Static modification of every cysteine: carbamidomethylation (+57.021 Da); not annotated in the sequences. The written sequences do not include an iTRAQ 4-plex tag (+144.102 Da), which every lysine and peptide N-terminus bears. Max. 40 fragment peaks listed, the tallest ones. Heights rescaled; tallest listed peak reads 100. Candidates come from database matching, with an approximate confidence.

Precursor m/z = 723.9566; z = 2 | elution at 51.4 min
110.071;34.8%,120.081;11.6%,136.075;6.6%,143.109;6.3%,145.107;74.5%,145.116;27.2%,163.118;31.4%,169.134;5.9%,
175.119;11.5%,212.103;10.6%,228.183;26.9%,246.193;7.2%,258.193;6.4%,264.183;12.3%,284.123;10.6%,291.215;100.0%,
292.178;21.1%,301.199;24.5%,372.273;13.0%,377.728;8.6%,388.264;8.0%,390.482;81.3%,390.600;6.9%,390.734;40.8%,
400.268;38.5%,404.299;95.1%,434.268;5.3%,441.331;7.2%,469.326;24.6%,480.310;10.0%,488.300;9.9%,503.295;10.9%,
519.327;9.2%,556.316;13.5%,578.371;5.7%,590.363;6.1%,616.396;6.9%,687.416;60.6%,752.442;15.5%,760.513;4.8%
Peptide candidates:
1) FPVKPADLK	secure, 99%
Mods: only the fixed ones | Formula: C61[13C]9H115N14[15N]3O15 | Matched intensity: 53% | Backbone bonds with an ion: 7 of 8 | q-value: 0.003 | Protein match: Cullin-4B (CUL4B, Q13620) | Protein positions: 879-887 | Organism: Homo sapiens | Residues the ladder does not order: P2-V3
Assigned peaks:
mz,ion
291.22,y1
404.30,y2
145.11,cleaved tag
687.42,y5
469.33,int PVK
292.18,b1
752.44,int PVKPAD
556.32,int KPAD
264.18,a1
120.08,imm. F
284.12,int PAD
480.31,y6 2+
488.30,b3
519.33,y3
590.36,y4
578.37,y8 2+

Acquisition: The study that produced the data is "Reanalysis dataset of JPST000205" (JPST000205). The biological material was derived from Homo sapiens. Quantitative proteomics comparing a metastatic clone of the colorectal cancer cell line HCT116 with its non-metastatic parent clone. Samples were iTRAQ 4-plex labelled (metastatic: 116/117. Sample details: strain: HCT116; material: cells; health: colorectal cancer; itraq mix: metastatic clone (116, 117) vs non-metastatic parent clone (114, 115). The proteins were cleaved with trypsin. Tandem mass spectra were obtained on LTQ Orbitrap Velos.